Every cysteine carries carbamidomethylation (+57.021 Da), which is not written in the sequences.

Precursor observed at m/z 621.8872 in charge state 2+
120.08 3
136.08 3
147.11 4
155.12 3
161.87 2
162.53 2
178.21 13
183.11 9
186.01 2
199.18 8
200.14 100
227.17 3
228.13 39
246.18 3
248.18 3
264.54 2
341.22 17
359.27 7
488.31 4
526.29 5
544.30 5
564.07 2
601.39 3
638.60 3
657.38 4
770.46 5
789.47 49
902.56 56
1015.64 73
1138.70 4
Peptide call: NILLSTLELVK
Probability correct: 0.99
Modifications: none | Calculated mass: 1241.7595 Da | Precursor error: +0.3 ppm | Bond coverage: 8 of 10 | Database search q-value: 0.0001 | Protein match: non-specific protein-tyrosine kinase (LOC113491680, A0A7E5V8F1) | Residues: 243-253 | Protein's organism: Trichoplusia ni | Order not fixed by the main ion series: N1-I2, S5-T6
Assignments:
120.08 3 ?
136.08 3 ?
147.11 4 y1
155.12 3 ?
161.87 2 ?
162.53 2 ?
178.21 13 ?
183.11 9 ?
186.01 2 ?
199.18 8 internal-IL-28
200.14 100 a2
227.17 3 internal-IL
228.13 39 b2
246.18 3 y2
248.18 3 ?
264.54 2 ?
341.22 17 b3
359.27 7 y3
488.31 4 y4
526.29 5 ?
544.30 5 ?
564.07 2 ?
601.39 3 y5
638.60 3 ?
657.38 4 ?
770.46 5 ?
789.47 49 y7
902.56 56 y8
1015.64 73 y9
1138.70 4 ?

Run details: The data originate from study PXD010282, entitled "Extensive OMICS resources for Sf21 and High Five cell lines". Species in the dataset: Spodoptera frugiperda and Trichoplusia ni. Sample details: strain: High Five; material: cells; extract: tryptic peptides, high pH reversed-phase prefractionated; method: MaxQuant Andromeda peak list, HCD FTMS. The sample was digested using trypsin. Where isotope peaks gave a fragment's charge, it was converted to its singly charged m/z.